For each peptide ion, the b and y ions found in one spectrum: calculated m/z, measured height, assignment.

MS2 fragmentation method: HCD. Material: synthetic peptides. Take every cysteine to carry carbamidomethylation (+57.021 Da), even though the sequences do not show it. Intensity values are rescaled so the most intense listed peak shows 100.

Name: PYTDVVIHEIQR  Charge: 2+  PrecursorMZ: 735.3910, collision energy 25
175.119 / 11% y1, 261.123 / 33% b2, 303.178 / 10% y2, 362.171 / 24% b3, 416.262 / 14% y3, 477.198 / 49% b4, 497.296 / 8% y8++, 545.304 / 29% y4
554.809 / 5% y9++, 576.266 / 52% b5, 605.333 / 84% y10++, 675.335 / 49% b6, 682.363 / 87% y5, 686.865 / 43% y11++, 788.419 / 15% b7, 795.447 / 96% y6
894.516 / 100% y7, 925.478 / 17% b8, 993.584 / 37% y8, 1054.520 / 9% b9, 1108.611 / 33% y9, 1167.604 / 6% b10, 1209.659 / 71% y10, 1295.663 / 9% b11
1372.722 / 11% y11

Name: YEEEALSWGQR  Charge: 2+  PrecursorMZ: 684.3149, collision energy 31
175.119 / 15% y1, 293.113 / 64% b2, 303.178 / 9% y2, 360.199 / 31% y3, 422.156 / 15% b3, 546.278 / 35% y4, 551.198 / 7% b4, 633.310 / 93% y5
746.394 / 58% y6, 817.432 / 62% y7, 946.474 / 50% y8, 1075.517 / 100% y9, 1204.559 / 15% y10

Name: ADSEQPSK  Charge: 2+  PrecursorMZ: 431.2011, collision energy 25
147.113 / 17% y1, 187.071 / 47% b2, 234.145 / 5% y2, 274.103 / 6% b3, 331.198 / 46% y3, 338.169 / 8% y6++, 395.682 / 4% y7++, 459.256 / 7% y4
531.205 / 3% b5, 588.299 / 15% y5, 675.331 / 100% y6, 790.358 / 30% y7

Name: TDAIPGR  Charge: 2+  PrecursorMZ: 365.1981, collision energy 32
175.119 / 29% y1, 217.082 / 69% b2, 232.140 / 3% y2, 288.119 / 32% b3, 329.193 / 100% y3, 442.277 / 19% y4, 513.314 / 60% y5, 628.341 / 17% y6